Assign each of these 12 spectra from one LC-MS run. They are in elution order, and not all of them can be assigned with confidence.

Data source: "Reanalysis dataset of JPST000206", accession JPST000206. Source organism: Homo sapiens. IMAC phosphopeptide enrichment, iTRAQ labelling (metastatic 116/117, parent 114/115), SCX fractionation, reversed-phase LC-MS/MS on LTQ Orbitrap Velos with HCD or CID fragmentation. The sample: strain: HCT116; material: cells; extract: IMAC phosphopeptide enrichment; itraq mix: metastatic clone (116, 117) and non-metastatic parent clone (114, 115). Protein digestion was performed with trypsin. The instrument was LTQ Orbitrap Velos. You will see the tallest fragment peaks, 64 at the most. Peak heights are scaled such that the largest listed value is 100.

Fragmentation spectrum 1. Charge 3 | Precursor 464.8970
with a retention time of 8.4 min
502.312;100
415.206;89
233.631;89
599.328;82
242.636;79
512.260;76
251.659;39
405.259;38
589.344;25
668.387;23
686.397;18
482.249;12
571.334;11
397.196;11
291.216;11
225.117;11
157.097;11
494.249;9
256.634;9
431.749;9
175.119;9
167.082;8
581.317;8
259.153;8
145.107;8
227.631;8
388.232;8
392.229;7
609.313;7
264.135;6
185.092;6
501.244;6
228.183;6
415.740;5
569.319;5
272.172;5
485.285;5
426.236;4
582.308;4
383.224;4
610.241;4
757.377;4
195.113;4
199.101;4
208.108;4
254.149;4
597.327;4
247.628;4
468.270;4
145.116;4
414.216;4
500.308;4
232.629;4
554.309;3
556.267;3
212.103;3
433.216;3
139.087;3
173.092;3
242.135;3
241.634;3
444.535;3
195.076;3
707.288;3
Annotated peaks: 291.216 is y1, 405.259 is y2, 502.312 is y3, 251.659 is y3(2+), 589.344 is y4, 686.397 is y5, 392.229 is y6(2+), 259.153 is b1, 610.241 is b4, 707.288 is b5, 388.232 is y2-NH3, 485.285 is y3-NH3, 571.334 is y4-H2O, 668.387 is y5-H2O, 383.224 is y6-H2O(2+), 431.749 is y7-H2O(2+), 415.206 is b3-H3PO4, 512.260 is b4-H3PO4, 609.313 is b5-H3PO4, 157.097 is int. PS-CO, 167.082 is int. PS-H2O, 185.092 is int. PS, 195.113 is int. PP, 212.103 is int. PN
Sequence: [+144.1021]-NSS[+79.9663]PPPSPNK[+144.1021]
Assignment confidence: 55%
Runners-up: [+144.1021]-NS[+79.9663]SPPPSPNK[+144.1021] [45%]

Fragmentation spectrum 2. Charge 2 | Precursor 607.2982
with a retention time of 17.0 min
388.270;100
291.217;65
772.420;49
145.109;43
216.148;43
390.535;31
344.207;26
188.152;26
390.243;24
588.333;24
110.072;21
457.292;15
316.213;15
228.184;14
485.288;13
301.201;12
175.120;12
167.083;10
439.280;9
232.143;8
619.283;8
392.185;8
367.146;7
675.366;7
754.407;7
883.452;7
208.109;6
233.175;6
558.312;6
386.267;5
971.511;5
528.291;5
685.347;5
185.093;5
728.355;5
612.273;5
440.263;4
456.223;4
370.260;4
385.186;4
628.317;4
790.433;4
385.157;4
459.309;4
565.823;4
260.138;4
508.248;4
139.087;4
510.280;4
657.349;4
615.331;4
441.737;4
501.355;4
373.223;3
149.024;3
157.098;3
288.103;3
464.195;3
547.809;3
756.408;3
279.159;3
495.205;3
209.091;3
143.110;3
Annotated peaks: 291.217 is y1, 388.270 is y2, 216.148 is b1, 344.207 is b2, 528.291 is b4, 370.260 is y2-H2O, 457.292 is y3-H3PO4, 588.333 is y4-H3PO4, 675.366 is y5-H3PO4, 772.420 is y6-H3PO4, 510.280 is b4-H2O, 728.355 is b6-H3PO4, 188.152 is a1, 316.213 is a2, 558.312 is prec-H3PO4(2+), 157.098 is int. PS-CO, 167.083 is int. PS-H2O, 185.093 is int. PS, 145.109 is cleaved tag
Sequence: [+144.1021]-AQPSMS[+79.9663]PK[+144.1021]
Assignment confidence: 99%
Theoretical neutral mass: 1212.5817 Da

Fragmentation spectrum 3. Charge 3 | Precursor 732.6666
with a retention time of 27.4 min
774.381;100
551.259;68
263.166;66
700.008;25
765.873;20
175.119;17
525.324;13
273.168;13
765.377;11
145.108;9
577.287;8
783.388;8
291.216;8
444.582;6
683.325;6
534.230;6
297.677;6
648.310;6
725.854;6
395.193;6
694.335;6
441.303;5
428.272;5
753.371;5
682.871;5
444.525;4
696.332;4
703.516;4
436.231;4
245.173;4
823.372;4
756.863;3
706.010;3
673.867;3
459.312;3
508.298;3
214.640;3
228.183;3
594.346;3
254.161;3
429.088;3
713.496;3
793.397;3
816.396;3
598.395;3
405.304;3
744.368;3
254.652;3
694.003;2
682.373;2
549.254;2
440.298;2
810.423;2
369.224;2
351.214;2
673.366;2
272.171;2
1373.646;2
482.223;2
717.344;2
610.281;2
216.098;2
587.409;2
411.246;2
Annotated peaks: 175.119 is y1, 428.272 is y3, 214.640 is y3(2+), 525.324 is y4, 263.166 is y4(2+), 823.372 is y14(2+), 273.168 is b1, 436.231 is b2, 551.259 is b3, 648.310 is b4, 816.396 is b6, 411.246 is y3-NH3, 508.298 is y4-NH3, 254.652 is y4-NH3(2+), 594.346 is y5-H3PO4, 297.677 is y5-H3PO4(2+), 810.423 is y7-H3PO4, 577.287 is y10-H3PO4(2+), 725.854 is y13-H3PO4(2+), 774.381 is y14-H3PO4(2+), 534.230 is b3-NH3, 245.173 is a1, 700.008 is prec-H3PO4(3+), 216.098 is int. SQ, 254.161 is int. PR, 351.214 is int. PPR, 395.193 is int. PPAE, 482.223 is int. PPAES, 610.281 is int. PPAESQ, 145.108 is cleaved tag
Sequence: [+144.1021]-QYDPPAESQQSES[+79.9663]PPRR
Assignment confidence: 99%
Theoretical neutral mass: 2194.9766 Da

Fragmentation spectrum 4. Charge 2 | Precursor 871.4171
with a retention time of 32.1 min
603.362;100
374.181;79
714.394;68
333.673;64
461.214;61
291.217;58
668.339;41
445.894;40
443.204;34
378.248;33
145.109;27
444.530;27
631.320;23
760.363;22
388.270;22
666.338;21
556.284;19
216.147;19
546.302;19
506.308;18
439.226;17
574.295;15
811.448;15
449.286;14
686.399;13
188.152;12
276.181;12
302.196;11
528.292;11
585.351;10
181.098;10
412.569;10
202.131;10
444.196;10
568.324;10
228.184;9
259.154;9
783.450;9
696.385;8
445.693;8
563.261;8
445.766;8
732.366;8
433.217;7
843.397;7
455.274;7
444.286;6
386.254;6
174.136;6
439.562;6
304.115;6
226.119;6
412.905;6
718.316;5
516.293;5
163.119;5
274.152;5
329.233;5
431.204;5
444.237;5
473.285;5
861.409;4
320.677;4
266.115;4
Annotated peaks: 291.217 is y1, 378.248 is y2, 449.286 is y3, 506.308 is y4, 603.362 is y5, 202.131 is b1, 259.154 is b2, 374.181 is b3, 461.214 is b4, 574.295 is b5, 631.320 is b6, 760.363 is b7, 861.409 is b8, 585.351 is y5-H2O, 686.399 is y6-H3PO4, 783.450 is y7-H3PO4, 443.204 is b4-H2O, 556.284 is b5-H2O, 843.397 is b8-H2O, 174.136 is a1, 433.217 is a4, 546.302 is a5, 732.366 is a7, 226.119 is int. PGA, 145.109 is cleaved tag
Sequence: [+144.1021]-GGDSIGETPT[+79.9663]PGASK[+144.1021]
Assignment confidence: 98%
Theoretical neutral mass: 1740.8175 Da

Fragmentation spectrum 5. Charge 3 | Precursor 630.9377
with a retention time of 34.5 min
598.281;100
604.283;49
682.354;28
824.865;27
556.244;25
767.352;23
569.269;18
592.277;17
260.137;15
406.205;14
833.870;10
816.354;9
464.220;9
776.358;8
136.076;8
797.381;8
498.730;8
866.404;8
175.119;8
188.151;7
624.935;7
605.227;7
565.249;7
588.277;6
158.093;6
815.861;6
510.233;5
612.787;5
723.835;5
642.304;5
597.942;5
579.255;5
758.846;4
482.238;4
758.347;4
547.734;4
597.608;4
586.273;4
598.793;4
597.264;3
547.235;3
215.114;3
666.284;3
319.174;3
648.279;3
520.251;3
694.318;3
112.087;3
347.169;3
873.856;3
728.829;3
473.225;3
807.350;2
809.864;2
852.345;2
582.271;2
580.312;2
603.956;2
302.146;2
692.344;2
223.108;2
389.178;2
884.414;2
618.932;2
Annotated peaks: 175.119 is y1, 319.174 is y3, 406.205 is y4, 569.269 is y5, 682.354 is y6, 797.381 is y7, 260.137 is b1, 347.169 is b2, 510.233 is b3, 597.264 is b4, 464.220 is b7(2+), 605.227 is b9(2+), 158.093 is y1-NH3, 215.114 is y2-NH3, 302.146 is y3-NH3, 389.178 is y4-NH3, 866.404 is y8-H3PO4, 598.793 is y11-H3PO4(2+), 642.304 is y12-H3PO4(2+), 723.835 is y13-H3PO4(2+), 767.352 is y14-H3PO4(2+), 579.255 is b4-H2O, 666.284 is b5-H2O, 498.730 is b8-H3PO4(2+), 556.244 is b9-H3PO4(2+), 612.787 is b10-H3PO4(2+), 694.318 is b11-H3PO4(2+), 809.864 is b14-H3PO4(2+), 482.238 is a3, 598.281 is prec-H3PO4(3+), 624.935 is prec-H2O(3+), 112.087 is imm. R-NH3, 136.076 is imm. Y
Sequence: [+144.1021]-DSYSSSRS[+79.9663]DLYSSGR
Assignment confidence: 40%
Runners-up: [+144.1021]-DSYSS[+79.9663]SRSDLYSSGR [30%]; [+144.1021]-DSYSSS[+79.9663]RSDLYSSGR [30%]

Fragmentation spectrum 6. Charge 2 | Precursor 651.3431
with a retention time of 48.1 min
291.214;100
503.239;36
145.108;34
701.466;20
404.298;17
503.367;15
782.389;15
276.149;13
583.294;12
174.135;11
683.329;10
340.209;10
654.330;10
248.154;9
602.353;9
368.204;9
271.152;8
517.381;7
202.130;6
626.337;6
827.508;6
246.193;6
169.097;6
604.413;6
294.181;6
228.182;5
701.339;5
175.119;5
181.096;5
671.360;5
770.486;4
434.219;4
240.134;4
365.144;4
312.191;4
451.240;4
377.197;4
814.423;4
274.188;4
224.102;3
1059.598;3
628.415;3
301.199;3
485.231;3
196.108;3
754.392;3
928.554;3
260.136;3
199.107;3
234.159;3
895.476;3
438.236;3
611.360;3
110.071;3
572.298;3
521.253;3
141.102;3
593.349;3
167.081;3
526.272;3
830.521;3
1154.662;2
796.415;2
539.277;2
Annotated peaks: 291.214 is y1, 503.367 is y3, 604.413 is y4, 701.466 is y5, 276.149 is b1, 377.197 is b2, 434.219 is b3, 274.188 is y1-NH3, 770.486 is y6-H3PO4, 827.508 is y7-H3PO4, 928.554 is y8-H3PO4, 503.239 is b4-H3PO4, 701.339 is b6-H3PO4, 814.423 is b7-H3PO4, 248.154 is a1, 602.353 is prec-H3PO4(2+), 181.096 is int. PT-H2O, 199.107 is int. PT, 294.181 is int. PTL-H2O, 312.191 is int. PTL, 145.108 is cleaved tag
Sequence: [+144.1021]-MTGS[+79.9663]PTLVK[+144.1021]
Assignment confidence: 99%
Theoretical neutral mass: 1300.6706 Da

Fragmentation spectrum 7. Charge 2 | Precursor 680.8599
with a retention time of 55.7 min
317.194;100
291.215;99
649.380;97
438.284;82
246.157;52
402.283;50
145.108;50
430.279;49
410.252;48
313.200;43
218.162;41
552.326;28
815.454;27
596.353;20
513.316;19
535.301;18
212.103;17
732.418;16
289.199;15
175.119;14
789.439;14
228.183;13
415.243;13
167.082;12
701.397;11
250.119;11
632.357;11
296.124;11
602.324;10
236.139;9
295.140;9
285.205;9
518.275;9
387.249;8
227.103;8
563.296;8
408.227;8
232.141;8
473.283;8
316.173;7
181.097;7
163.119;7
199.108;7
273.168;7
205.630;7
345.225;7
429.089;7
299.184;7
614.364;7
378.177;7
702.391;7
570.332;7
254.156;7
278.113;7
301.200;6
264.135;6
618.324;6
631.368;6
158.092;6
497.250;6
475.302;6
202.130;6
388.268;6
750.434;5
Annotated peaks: 291.215 is y1, 438.284 is y2, 552.326 is y3, 649.380 is y4, 246.157 is b1, 317.194 is b2, 430.279 is b3, 535.301 is y3-NH3, 631.368 is y4-H2O, 632.357 is y4-NH3, 732.418 is y5-H3PO4, 299.184 is b2-H2O, 513.316 is b4-H2O, 614.364 is b5-H3PO4, 218.162 is a1, 289.199 is a2, 402.283 is a3, 212.103 is int. PN, 145.108 is cleaved tag
Sequence: [+144.1021]-TAITT[+79.9663]PNFK[+144.1021]
Assignment confidence: 70%
Runners-up: [+144.1021]-TAIT[+79.9663]TPNFK[+144.1021] [25%]

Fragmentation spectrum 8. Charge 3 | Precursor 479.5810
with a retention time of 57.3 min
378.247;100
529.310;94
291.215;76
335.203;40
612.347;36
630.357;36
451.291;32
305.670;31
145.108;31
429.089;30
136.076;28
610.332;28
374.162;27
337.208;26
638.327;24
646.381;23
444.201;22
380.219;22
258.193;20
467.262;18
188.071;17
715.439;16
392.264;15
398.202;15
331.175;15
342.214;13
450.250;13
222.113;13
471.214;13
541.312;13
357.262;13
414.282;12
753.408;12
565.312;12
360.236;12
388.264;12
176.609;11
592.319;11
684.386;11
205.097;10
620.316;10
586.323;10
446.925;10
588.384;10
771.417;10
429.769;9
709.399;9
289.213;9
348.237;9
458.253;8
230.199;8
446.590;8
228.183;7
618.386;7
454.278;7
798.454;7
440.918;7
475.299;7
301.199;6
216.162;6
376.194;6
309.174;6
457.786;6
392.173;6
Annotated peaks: 291.215 is y1, 378.247 is y2, 541.312 is y3, 258.193 is b1, 357.262 is b2, 414.282 is b3, 529.310 is b4, 630.357 is b5, 360.236 is y2-H2O, 610.332 is y4-H3PO4, 305.670 is y4-H3PO4(2+), 709.399 is y5-H3PO4, 612.347 is b5-H2O, 798.454 is b7-H3PO4, 230.199 is a1, 446.925 is prec-H3PO4(3+), 136.076 is imm. Y, 145.108 is cleaved tag
Sequence: [+144.1021]-LVGDTVS[+79.9663]YSK[+144.1021]
Assignment confidence: 99%
Theoretical neutral mass: 1435.7203 Da

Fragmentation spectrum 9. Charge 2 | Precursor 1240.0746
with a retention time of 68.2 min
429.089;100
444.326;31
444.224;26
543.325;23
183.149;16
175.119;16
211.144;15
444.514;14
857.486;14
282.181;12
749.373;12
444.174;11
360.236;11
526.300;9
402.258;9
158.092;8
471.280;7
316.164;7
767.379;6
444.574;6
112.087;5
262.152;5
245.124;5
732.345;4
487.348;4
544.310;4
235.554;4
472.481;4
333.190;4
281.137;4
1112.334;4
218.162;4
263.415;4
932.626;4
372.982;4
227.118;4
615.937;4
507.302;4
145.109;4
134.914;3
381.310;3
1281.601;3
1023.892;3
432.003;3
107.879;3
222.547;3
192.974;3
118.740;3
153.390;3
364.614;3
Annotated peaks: 175.119 is y1, 262.152 is y2, 333.190 is y3, 543.325 is y5, 857.486 is y8, 402.258 is b2, 158.092 is y1-NH3, 245.124 is y2-NH3, 316.164 is y3-NH3, 526.300 is y5-NH3, 471.280 is b3-H3PO4, 749.373 is b5-H3PO4, 218.162 is a1, 282.181 is int. PLA, 112.087 is imm. R-NH3, 145.109 is cleaved tag
Sequence: [+144.1021]-TRS[+79.9663]YDNLTTAC[+57.0215]DNTVPLASR
Assignment confidence: 45%
Runners-up: [+144.1021]-TRSYDNLT[+79.9663]TAC[+57.0215]DNTVPLASR [20%]; [+144.1021]-TRSYDNLTT[+79.9663]AC[+57.0215]DNTVPLASR [20%]; something unlisted [15%]

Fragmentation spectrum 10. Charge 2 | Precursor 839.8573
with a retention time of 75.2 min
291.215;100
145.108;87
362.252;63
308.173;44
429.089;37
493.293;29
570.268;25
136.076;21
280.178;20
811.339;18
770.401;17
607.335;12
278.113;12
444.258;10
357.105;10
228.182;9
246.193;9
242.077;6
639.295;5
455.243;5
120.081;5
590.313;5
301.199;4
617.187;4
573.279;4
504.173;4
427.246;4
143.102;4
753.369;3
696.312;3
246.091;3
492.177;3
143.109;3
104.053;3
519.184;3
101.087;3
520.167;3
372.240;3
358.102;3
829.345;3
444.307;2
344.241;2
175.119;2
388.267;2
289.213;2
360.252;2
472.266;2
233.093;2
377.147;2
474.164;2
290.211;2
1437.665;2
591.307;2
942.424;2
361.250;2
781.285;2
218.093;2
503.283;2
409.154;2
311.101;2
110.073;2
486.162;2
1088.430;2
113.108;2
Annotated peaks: 291.215 is y1, 362.252 is y2, 493.293 is y3, 607.335 is y4, 770.401 is y5, 308.173 is b1, 455.243 is b2, 570.268 is b3, 344.241 is y2-H2O, 590.313 is y4-NH3, 753.369 is y5-NH3, 639.295 is b4-H3PO4, 696.312 is b5-H3PO4, 811.339 is b6-H3PO4, 280.178 is a1, 427.246 is a2, 246.091 is int. NM, 278.113 is int. YN, 409.154 is int. YNM, 104.053 is imm. M, 120.081 is imm. F, 136.076 is imm. Y, 145.108 is cleaved tag
Sequence: [+144.1021]-YFDS[+79.9663]GDYNMAK[+144.1021]
Assignment confidence: 99%
Theoretical neutral mass: 1677.6990 Da

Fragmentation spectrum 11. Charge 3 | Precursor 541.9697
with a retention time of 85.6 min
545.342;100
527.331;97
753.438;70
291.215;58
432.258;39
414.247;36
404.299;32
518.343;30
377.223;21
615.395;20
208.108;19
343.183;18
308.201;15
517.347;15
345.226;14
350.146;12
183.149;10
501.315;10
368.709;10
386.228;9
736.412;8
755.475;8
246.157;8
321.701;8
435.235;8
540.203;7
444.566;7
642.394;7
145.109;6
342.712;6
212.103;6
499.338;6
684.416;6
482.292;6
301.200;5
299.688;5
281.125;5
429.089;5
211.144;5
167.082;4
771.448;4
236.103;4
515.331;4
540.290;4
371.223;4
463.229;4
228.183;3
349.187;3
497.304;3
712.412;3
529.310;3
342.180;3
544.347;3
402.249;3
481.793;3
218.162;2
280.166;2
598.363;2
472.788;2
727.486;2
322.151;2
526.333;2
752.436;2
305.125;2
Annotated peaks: 291.215 is y1, 404.299 is y2, 518.343 is y3, 615.395 is y4, 308.201 is y4(2+), 540.290 is y8(2+), 246.157 is b1, 345.226 is b2, 432.258 is b3, 545.342 is b4, 642.394 is b5, 755.475 is b6, 501.315 is y3-NH3, 598.363 is y4-NH3, 299.688 is y4-NH3(2+), 684.416 is y5-H3PO4, 342.712 is y5-H3PO4(2+), 771.448 is y6-H3PO4, 386.228 is y6-H3PO4(2+), 414.247 is b3-H2O, 527.331 is b4-H2O, 218.162 is a1, 517.347 is a4, 727.486 is a6, 183.149 is int. LP-CO, 211.144 is int. LP, 212.103 is int. PN, 145.109 is cleaved tag
Sequence: [+144.1021]-TVSLPLSS[+79.9663]PNIK[+144.1021]
Assignment confidence: 95%
Theoretical neutral mass: 1622.8888 Da

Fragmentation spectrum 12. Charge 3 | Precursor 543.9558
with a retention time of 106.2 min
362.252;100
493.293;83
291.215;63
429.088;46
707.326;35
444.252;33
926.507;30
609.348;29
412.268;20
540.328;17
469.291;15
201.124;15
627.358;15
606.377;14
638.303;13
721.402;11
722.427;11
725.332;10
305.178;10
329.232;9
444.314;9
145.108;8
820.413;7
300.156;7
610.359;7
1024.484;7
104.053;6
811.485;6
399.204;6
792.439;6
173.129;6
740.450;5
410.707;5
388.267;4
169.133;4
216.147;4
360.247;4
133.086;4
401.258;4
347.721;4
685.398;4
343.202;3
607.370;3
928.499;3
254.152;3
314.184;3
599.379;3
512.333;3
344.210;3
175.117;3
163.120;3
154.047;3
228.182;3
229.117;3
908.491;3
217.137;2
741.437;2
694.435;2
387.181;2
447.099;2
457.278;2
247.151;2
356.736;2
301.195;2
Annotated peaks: 291.215 is y1, 362.252 is y2, 493.293 is y3, 247.151 is y3(2+), 606.377 is y4, 721.402 is y5, 792.439 is y6, 216.147 is b1, 329.232 is b2, 638.303 is b5, 725.332 is b6, 1024.484 is b9, 412.268 is b3-H3PO4, 469.291 is b4-H3PO4, 540.328 is b5-H3PO4, 627.358 is b6-H3PO4, 707.326 is b6-H2O, 740.450 is b7-H3PO4, 820.413 is b7-H2O, 811.485 is b8-H3PO4, 926.507 is b9-H3PO4, 173.129 is int. SL-CO, 201.124 is int. SL, 229.117 is int. DI, 300.156 is int. LAD, 104.053 is imm. M, 145.108 is cleaved tag
Sequence: [+144.1021]-AIT[+79.9663]GASLADIMAK[+144.1021]
Assignment confidence: 99%
Theoretical neutral mass: 1628.8452 Da